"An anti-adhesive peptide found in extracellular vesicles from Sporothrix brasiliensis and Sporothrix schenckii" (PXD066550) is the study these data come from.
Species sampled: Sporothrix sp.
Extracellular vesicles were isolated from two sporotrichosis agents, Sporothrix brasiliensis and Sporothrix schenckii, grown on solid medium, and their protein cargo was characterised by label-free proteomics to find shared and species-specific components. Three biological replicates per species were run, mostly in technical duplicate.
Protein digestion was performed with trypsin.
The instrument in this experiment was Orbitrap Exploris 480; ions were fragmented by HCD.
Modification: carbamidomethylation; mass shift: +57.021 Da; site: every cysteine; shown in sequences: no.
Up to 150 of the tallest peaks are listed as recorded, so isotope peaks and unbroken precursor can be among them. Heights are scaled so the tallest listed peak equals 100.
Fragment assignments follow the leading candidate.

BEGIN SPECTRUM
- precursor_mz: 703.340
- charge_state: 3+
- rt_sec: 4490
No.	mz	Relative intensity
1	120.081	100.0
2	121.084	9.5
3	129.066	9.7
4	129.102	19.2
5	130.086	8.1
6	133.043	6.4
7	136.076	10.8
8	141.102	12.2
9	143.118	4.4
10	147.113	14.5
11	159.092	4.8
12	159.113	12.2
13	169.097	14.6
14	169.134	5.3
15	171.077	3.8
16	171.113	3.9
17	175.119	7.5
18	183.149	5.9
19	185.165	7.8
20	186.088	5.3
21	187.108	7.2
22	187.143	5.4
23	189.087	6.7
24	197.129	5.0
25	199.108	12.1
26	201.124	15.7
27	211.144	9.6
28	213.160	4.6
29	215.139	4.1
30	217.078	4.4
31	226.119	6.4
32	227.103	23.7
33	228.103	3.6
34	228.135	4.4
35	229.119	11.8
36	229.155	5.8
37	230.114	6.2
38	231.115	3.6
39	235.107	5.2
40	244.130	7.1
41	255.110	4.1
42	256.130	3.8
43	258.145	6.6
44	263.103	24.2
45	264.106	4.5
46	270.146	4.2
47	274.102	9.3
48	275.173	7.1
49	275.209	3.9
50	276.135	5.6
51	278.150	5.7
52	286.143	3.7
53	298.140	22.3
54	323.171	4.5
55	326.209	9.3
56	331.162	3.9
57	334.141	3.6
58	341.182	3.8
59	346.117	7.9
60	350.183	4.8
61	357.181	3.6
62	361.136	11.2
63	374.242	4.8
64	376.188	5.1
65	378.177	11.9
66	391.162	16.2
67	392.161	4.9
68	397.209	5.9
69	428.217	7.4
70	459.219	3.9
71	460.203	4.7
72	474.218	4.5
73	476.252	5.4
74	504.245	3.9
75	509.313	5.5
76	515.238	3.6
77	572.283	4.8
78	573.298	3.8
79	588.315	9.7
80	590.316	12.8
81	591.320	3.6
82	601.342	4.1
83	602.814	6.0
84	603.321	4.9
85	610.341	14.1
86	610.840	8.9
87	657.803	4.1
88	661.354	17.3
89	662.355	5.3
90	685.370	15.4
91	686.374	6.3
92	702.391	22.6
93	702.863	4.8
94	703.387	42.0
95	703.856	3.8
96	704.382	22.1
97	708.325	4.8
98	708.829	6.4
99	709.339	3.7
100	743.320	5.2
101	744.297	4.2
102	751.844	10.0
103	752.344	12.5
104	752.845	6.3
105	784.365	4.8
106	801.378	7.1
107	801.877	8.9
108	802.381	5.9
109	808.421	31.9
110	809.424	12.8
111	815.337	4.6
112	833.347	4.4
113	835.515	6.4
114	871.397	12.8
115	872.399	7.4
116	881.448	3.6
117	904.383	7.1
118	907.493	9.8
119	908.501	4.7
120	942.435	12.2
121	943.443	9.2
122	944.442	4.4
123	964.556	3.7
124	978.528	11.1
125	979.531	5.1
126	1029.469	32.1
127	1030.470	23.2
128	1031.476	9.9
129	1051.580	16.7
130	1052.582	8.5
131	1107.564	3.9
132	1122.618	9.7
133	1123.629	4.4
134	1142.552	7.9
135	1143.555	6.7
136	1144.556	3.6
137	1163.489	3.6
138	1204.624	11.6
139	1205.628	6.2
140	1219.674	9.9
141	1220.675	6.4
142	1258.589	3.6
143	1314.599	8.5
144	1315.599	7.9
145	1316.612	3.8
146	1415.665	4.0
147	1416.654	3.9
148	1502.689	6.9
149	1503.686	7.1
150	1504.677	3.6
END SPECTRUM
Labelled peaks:
ion	m/z
y1 +K	147.113
y2 +Q	275.173
y3 +V	374.242
y5 +SE	590.316
y6 +A	661.354
y7 +F	808.421
y8 +V	907.493
y9 +A	978.528
y10 +E	1107.564
y11 +P	1204.624
y11++	602.814
b2 +AN	186.088
b3 +C	346.117
b8	833.347
b9 +A	904.383
y1-H2O	129.102
y1-NH3	130.086
y2-NH3	258.145
b7-H2O	744.297
b8-H2O	815.337
int(TAA-H2O)	226.119
int(TAA)	244.130
int(APE)	298.140
int(STAA)	331.162
int(TAAP)	341.182
int(PEAV)	397.209
F immonium	120.081
C(cam) immonium	133.043
F immonium isotope	121.084
y5 isotope	591.320
y11++ isotope	603.321
y6 isotope	662.355
y7 isotope	809.424
y8 isotope	908.501
y9 isotope	979.531
y11 isotope	1205.628
Top candidate: ANCIDSTAAPEAVFASEVQK
How sure: very high
PTMs: only the fixed ones | Molecular formula: C89H142N24O33S | Calculated monoisotopic mass: 2106.9892 Da | Bond coverage: 13 of 19 | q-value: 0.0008 | Stretches of unproven order: A1-N2, I4-A8, S16-E17